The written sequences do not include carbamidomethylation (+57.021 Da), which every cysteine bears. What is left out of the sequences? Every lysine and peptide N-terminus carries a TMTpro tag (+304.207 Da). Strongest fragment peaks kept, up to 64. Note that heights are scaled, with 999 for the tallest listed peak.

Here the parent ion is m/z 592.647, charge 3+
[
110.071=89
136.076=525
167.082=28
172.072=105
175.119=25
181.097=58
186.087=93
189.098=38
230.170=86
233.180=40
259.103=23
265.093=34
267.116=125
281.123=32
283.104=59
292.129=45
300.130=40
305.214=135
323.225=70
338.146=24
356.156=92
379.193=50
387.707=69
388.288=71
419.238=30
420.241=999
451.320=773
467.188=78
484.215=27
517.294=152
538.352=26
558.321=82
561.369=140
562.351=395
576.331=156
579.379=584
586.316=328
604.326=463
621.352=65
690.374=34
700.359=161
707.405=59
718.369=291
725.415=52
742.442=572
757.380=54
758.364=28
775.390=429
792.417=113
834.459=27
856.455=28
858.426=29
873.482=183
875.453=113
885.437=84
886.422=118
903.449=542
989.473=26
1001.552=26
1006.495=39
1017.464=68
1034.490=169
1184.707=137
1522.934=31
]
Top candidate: DPSNGQMYQK - near certain
Formula: C64[13C]14H124N16[15N]4O24S
Calculated mass: 1774.9169 Da
Cleavages seen: 9 of 9
Measured neutral mass: 1774.919 Da
Order not shown by the fragments: none
Assigned peaks:
* 136.076 = immonium Y
* 172.072 = internal NG
* 186.087 = internal GQ
* 259.103 = internal SNG
* 292.129 = internal YQ
* 300.130 = internal NGQ
* 305.214 = whole tag
* 356.156 = internal PSNG
* 420.241 = b1
* 451.320 = y1
* 484.215 = internal PSNGQ
* 517.294 = b2
* 561.369 = y2-H2O
* 562.351 = y2-NH3
* 576.331 = a3
* 579.379 = y2
* 586.316 = b3-H2O
* 604.326 = b3
* 690.374 = a4
* 700.359 = b4-H2O
* 718.369 = b4
* 725.415 = y3-NH3
* 742.442 = y3
* 757.380 = b5-H2O
* 758.364 = b5-NH3
* 775.390 = b5
* 856.455 = y4-NH3
* 873.482 = y4
* 875.453 = a6
* 885.437 = b6-H2O
* 886.422 = b6-NH3
* 903.449 = b6
* 1006.495 = a7
* 1017.464 = b7-NH3
* 1034.490 = b7

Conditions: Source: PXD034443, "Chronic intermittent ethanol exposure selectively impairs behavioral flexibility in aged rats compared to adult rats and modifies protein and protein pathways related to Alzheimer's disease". The sample is from Rattus norvegicus. The sample: material: hippocampus; time: young adult (8 weeks old at start); tmt mix: ethanol gavage and water gavage rats; fraction: 1. The proteins had been digested by trypsin. Note that the instrument was Q Exactive HF.